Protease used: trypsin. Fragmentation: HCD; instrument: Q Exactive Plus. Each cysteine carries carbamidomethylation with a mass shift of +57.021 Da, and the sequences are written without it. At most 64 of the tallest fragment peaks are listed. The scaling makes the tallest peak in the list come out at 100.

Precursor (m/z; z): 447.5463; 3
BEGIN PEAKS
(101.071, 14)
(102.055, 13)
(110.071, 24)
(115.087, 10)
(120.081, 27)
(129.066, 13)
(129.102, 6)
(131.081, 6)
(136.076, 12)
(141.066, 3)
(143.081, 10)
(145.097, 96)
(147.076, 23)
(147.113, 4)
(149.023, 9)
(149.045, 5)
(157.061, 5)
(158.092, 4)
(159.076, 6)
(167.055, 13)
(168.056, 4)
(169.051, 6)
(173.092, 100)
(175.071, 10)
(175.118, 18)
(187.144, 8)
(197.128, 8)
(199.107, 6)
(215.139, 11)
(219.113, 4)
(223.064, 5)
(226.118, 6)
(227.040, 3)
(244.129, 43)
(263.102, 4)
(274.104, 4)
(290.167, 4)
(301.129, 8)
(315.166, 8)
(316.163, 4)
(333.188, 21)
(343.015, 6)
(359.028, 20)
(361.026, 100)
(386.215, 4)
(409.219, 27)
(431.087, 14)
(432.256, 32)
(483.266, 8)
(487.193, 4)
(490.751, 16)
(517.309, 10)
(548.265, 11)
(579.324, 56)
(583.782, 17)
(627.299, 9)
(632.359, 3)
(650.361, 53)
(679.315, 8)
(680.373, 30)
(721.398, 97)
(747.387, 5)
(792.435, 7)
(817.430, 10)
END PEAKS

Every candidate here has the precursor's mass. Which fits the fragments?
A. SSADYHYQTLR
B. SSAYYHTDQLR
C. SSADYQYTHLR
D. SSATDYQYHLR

A
How many b and y ions match? 10 for A, 5 for B, 8 for C and 5 for D.

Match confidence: 99%
Peak assignments: 175.118 [y1] | 517.309 [y4] | 680.373 [y5] | 817.430 [y6] | 409.219 [y6 2+] | 490.751 [y7 2+] | 548.265 [y8 2+] | 583.782 [y9 2+] | 627.299 [y10 2+] | 175.071 [b2] | 158.092 [y1-NH3] | 157.061 [b2-H2O] | 147.076 [a2] | 101.071 [Imm-Q] | 110.071 [Imm-H] | 136.076 [Imm-Y]